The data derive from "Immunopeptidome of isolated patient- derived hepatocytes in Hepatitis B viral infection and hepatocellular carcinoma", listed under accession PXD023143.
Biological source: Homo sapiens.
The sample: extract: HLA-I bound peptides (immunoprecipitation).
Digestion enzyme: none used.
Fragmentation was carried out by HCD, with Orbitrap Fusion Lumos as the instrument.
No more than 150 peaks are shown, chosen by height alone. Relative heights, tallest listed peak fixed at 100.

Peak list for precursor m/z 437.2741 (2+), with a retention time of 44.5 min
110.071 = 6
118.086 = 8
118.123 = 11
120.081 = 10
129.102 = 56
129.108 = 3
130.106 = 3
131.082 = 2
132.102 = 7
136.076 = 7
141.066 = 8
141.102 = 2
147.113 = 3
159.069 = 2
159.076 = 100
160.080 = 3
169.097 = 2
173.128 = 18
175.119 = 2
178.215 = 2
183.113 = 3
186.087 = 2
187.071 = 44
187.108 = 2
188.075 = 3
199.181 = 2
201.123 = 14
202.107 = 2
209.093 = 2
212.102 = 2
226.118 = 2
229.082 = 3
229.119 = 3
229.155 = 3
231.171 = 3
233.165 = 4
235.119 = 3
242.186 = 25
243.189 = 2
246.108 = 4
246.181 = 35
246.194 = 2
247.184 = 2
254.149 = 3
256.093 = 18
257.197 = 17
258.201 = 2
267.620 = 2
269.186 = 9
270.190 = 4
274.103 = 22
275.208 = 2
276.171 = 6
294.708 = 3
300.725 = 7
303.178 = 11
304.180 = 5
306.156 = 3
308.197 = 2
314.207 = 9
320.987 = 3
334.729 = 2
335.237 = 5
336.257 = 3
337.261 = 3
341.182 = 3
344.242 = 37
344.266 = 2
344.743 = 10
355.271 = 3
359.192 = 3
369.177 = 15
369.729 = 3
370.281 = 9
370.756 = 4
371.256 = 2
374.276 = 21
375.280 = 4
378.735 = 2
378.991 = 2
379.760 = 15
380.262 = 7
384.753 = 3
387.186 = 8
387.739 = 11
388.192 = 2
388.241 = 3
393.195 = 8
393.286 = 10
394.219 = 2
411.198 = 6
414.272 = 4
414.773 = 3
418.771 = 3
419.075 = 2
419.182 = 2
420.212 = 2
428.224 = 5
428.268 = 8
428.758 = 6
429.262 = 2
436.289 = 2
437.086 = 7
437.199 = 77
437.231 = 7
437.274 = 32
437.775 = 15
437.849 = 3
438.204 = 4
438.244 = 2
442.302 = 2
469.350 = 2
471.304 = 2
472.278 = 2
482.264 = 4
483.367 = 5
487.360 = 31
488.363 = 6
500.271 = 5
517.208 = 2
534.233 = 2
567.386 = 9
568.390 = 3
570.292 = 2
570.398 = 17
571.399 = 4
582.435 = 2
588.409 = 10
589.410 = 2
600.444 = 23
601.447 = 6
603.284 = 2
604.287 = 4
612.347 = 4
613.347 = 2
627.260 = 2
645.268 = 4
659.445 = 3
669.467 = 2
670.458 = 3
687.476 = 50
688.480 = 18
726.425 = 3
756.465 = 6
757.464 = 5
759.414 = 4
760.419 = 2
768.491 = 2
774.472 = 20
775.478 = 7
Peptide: DASLLKKV [confident, 99%]
Formula: C39H72N10O12; Theoretical neutral mass: 872.5331 Da; Error: +0.6 ppm; Explained intensity: 58%; Cleavages seen: 7 of 7; From protein: Ataxin-10 (ATXN10, Q9UBB4); Position in protein: 446-453; Taxon: Homo sapiens; Order not shown by the fragments: none
Fragment ions: 118.086 (y1 +V) | 246.181 (y2 +K) | 374.276 (y3 +K) | 487.360 (y4 +L) | 600.444 (y5 +L) | 300.725 (y5++) | 687.476 (y6 +S) | 344.242 (y6++) | 379.760 (y7++ +A) | 187.071 (b2 +DA) | 274.103 (b3 +S) | 387.186 (b4 +L) | 500.271 (b5 +L) | 756.465 (b7 +KK) | 378.735 (b7++) | 229.155 (y2-NH3) | 469.350 (y4-H2O) | 669.467 (y6-H2O) | 335.237 (y6-H2O++) | 370.756 (y7-H2O++) | 256.093 (b3-H2O) | 369.177 (b4-H2O) | 482.264 (b5-H2O) | 369.729 (b7-H2O++) | 159.076 (a2) | 246.108 (a3) | 359.192 (a4) | 472.278 (a5) | 428.268 (p-H2O++) | 428.758 (p-NH3++) | 437.274 (p++) | 173.128 (SL-CO internal) | 183.113 (SL-H2O internal) | 201.123 (SL internal) | 242.186 (LK internal) | 257.197 (KK internal) | 314.207 (SLL internal) | 355.271 (LLK internal) | 370.281 (LKK internal) | 442.302 (SLLK internal) | 483.367 (LLKK internal) | 160.080 (a2 isotope) | 188.075 (b2 isotope) | 243.189 (LK internal isotope) | 247.184 (y2 isotope) | 258.201 (KK internal isotope) | 344.743 (y6++ isotope) | 371.256 (y7-H2O++ isotope) | 375.280 (y3 isotope) | 380.262 (y7++ isotope) | 388.192 (b4 isotope) | 429.262 (p-NH3++ isotope) | 437.775 (p++ isotope) | 488.363 (y4 isotope) | 601.447 (y5 isotope) | 688.480 (y6 isotope) | 757.464 (b7 isotope)